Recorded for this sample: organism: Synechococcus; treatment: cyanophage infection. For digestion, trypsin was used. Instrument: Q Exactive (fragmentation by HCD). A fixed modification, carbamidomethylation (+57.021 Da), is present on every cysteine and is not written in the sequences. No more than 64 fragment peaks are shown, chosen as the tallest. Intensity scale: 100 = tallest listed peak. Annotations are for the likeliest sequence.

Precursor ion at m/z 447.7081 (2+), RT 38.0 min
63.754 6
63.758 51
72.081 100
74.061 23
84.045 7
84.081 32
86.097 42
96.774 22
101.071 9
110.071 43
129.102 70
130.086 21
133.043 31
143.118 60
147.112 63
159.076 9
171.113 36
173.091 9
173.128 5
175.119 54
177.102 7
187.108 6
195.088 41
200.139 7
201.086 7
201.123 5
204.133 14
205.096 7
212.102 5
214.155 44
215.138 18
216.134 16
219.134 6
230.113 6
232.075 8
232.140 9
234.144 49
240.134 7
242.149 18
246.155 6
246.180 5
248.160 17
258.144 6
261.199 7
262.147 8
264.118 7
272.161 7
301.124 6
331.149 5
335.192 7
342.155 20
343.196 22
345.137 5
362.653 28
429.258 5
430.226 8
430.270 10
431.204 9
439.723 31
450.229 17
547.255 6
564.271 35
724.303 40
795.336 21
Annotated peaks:
175.119: y1
262.147: y2
450.229: y4
564.271: y5
724.303: y6
362.653: y6²⁺
795.336: y7
171.113: b2
331.149: b3
547.255: y5-NH3
143.118: a2
72.081: imm. V
74.061: imm. T
133.043: imm. C(cam)
Top candidate: VACNSTSR
Chance of being right: 99%
Other candidates: none close
Formula: C33H59N13O14S | Explained intensity: 35% | Termini: one end was not made by the enzyme | Residues the ladder does not order: S5-T6